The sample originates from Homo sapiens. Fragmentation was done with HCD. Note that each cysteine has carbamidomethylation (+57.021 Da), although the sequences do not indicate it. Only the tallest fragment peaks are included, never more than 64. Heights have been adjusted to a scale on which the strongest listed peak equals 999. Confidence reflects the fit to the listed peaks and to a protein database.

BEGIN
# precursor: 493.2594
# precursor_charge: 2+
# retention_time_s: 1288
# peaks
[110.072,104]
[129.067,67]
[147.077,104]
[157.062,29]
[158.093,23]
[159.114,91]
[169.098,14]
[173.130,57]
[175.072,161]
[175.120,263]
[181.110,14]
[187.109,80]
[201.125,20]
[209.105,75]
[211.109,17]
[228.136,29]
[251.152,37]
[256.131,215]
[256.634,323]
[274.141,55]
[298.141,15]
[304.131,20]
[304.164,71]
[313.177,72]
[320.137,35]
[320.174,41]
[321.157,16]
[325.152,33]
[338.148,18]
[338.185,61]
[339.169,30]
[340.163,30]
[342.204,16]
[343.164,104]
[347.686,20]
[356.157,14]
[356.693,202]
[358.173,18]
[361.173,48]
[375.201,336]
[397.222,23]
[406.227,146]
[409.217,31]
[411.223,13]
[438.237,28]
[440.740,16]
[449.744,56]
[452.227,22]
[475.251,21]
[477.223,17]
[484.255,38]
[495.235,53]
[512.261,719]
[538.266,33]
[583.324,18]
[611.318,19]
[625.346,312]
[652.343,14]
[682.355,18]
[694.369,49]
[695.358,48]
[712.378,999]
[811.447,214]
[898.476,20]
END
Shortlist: {"SSVSLHAER": "firm, 99%"}
Modified residues: none | Chemical formula: C40H68N14O15 | Matched intensity: 92% | Measured neutral mass: 984.504 Da | Stretches of unproven order: none
What each peak is: 110.07 is imm(H) | 147.08 is a2 | 157.06 is b2-18 | 158.09 is y1-17 | 159.11 is int SV-28 | 169.10 is int SV-18 | 173.13 is int SL-28 | 175.07 is b2 | 175.12 is y1 | 181.11 is int HA-28 | 187.11 is int SV | 201.13 is int SL | 209.11 is int HA | 251.15 is int LH | 256.13 is b3-18 | 256.63 is y4^2 | 274.14 is b3 | 304.16 is y2 | 313.18 is y5^2 | 320.14 is int HAE-18 | 320.17 is int SLH-18 | 338.15 is int HAE | 338.19 is int SLH | 343.16 is b4-18 | 347.69 is y6-18^2 | 356.69 is y6^2 | 358.17 is y3-17 | 361.17 is b4 | 375.20 is y3 | 397.22 is y7-18^2 | 406.23 is y7^2 | 440.74 is y8-18^2 | 449.74 is y8^2 | 484.26 is prec-18^2 | 495.24 is y4-17 | 512.26 is y4 | 583.32 is a6 | 611.32 is b6 | 625.35 is y5 | 682.36 is b7 | 694.37 is y6-18 | 695.36 is y6-17 | 712.38 is y6 | 811.45 is y7 | 898.48 is y8